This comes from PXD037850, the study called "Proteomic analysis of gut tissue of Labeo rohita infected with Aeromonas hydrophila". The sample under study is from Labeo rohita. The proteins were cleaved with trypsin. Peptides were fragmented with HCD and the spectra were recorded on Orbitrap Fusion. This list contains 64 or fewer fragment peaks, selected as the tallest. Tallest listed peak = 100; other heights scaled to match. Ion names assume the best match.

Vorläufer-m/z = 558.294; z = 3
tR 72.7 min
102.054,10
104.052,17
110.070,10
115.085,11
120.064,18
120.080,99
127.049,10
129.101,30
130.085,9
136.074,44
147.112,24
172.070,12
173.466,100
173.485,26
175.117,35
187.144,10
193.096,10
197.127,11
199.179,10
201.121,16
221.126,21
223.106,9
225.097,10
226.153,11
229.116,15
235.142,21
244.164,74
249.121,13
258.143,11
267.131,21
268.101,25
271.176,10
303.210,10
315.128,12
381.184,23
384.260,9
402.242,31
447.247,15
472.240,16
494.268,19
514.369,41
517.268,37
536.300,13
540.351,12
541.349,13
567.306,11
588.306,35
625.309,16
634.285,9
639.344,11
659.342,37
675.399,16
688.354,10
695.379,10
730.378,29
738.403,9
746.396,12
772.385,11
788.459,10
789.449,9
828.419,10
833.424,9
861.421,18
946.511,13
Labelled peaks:
y1 +R	175.12
y4 +GIG	402.24
y5 +N(+0.98)	517.27
y6 +A	588.31
y7 +A	659.34
y8 +A	730.38
y9 +M	861.42
b5	472.24
b6-H2O	567.31
a2	115.09
int(AAN(+0.98)G)	315.13
imm(E)	102.05
imm(M)	104.05
Match: AATEVIVQMAAAN(+0.98)GIGR
Confidence: 0.99
PTMs: deamidation on N13 | Chemical formula: C70H121N21O24S | Calculated mass: 1671.8614 Da | Explained intensity: 23% | Bond coverage: 8 of 16 | Source protein: Phosphoglucomutase 5 (ROHU_026254, A0A498MBC1) | Protein positions: 73-89 | Residues whose order the peaks leave open: A1-V5, I6-Q8, G14-G16